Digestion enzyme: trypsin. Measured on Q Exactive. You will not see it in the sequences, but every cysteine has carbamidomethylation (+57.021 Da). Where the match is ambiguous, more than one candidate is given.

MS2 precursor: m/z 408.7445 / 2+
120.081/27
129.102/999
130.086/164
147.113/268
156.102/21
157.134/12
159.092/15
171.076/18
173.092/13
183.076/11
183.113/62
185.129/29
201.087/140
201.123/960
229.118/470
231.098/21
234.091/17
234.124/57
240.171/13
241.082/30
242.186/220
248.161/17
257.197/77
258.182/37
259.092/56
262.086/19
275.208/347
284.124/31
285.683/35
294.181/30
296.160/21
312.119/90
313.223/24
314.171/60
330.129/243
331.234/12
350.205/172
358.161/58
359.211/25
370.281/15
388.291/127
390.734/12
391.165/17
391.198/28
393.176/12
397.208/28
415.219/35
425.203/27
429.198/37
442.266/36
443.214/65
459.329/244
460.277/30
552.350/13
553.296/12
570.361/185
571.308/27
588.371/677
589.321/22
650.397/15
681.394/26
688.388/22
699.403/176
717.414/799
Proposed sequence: VEEALKK
Match confidence: confident, 99%
PTMs: none
Precursor error: -1.0 ppm
Explained intensity: 91%
Bond coverage: 6 of 6
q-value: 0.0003
From protein: GMP synthase [glutamine-hydrolyzing] (GMPS, P49915)
Peptide ends: one end was not made by the enzyme
Stretches of unproven order: none
Labelled peaks:
120.081/27 none
129.102/999 y1-18
130.086/164 y1-17
147.113/268 y1
156.102/21 none
157.134/12 internal AL-28
159.092/15 none
171.076/18 none
173.092/13 internal EA-28
183.076/11 internal EA-18
183.113/62 none
185.129/29 internal AL
201.087/140 internal EA
201.123/960 a2
229.118/470 b2
231.098/21 internal EE-28
234.091/17 none
234.124/57 none
240.171/13 none
241.082/30 internal EE-18
242.186/220 internal LK
248.161/17 none
257.197/77 y2-18
258.182/37 y2-17
259.092/56 internal EE
262.086/19 none
275.208/347 y2
284.124/31 none
285.683/35 y5-18^2
294.181/30 none
296.160/21 internal EAL-18
312.119/90 internal EEA-18
313.223/24 internal ALK
314.171/60 internal EAL
330.129/243 internal EEA
331.234/12 none
350.205/172 y6-18^2
358.161/58 b3
359.211/25 y6^2
370.281/15 y3-18
388.291/127 y3
390.734/12 none
391.165/17 none
391.198/28 none
393.176/12 none
397.208/28 none
415.219/35 none
425.203/27 none
429.198/37 b4
442.266/36 internal EALK
443.214/65 internal EEAL
459.329/244 y4
460.277/30 none
552.350/13 none
553.296/12 none
570.361/185 y5-18
571.308/27 none
588.371/677 y5
589.321/22 none
650.397/15 none
681.394/26 none
688.388/22 none
699.403/176 y6-18
717.414/799 y6